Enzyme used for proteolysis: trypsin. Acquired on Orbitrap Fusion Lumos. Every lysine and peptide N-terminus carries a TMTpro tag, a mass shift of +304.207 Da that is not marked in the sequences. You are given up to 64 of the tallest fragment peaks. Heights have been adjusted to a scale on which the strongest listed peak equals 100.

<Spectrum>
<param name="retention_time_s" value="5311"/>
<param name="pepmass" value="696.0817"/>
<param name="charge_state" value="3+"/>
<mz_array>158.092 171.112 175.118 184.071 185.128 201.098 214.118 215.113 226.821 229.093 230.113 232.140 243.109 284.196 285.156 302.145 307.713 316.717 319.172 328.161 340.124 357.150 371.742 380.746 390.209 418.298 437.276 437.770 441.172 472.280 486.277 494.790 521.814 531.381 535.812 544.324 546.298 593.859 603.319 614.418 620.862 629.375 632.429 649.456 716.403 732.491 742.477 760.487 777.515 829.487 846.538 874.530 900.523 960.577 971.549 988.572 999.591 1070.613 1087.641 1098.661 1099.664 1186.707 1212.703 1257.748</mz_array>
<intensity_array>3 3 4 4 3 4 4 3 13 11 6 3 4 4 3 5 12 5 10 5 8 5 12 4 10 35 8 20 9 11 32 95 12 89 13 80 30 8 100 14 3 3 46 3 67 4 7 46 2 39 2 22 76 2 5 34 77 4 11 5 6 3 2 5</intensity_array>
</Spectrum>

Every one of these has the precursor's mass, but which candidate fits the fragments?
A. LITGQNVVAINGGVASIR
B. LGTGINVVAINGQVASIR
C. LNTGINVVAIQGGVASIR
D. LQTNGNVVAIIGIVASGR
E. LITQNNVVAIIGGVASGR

E, peptide LITQNNVVAIIGGVASGR. The b and y ion matches total 4 for A, 2 for B, 8 for C, 5 for D and 21 for E.

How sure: 0.99
Peak assignments:
| m/z | ion |
|---|---|
| 158.092 | y1-NH3 |
| 171.112 | VA internal |
| 175.118 | y1 |
| 185.128 | AI internal |
| 201.098 | NN-CO internal |
| 214.118 | NV internal |
| 215.113 | y2-NH3 |
| 229.093 | NN internal |
| 230.113 | TQ internal |
| 232.140 | y2 |
| 243.109 | QN internal |
| 284.196 | VAI internal |
| 285.156 | GGVA internal |
| 302.145 | y3-NH3 |
| 319.172 | y3 |
| 328.161 | NNV internal |
| 357.150 | QNN internal |
| 390.209 | y4 |
| 418.298 | b1 |
| 531.381 | b2 |
| 546.298 | y6 |
| 603.319 | y7 |
| 614.418 | b3-H2O |
| 632.429 | b3 |
| 716.403 | y8 |
| 732.491 | a4 |
| 742.477 | b4-H2O |
| 760.487 | b4 |
| 829.487 | y9 |
| 846.538 | a5 |
| 874.530 | b5 |
| 900.523 | y10 |
| 960.577 | a6 |
| 971.549 | b6-NH3 |
| 988.572 | b6 |
| 999.591 | y11 |
| 1070.613 | b7-NH3 |
| 1087.641 | b7 |
| 1098.661 | y12 |
| 1099.664 | y12 isotope |
| 1186.707 | b8 |
| 1212.703 | y13 |
| 1257.748 | b9 |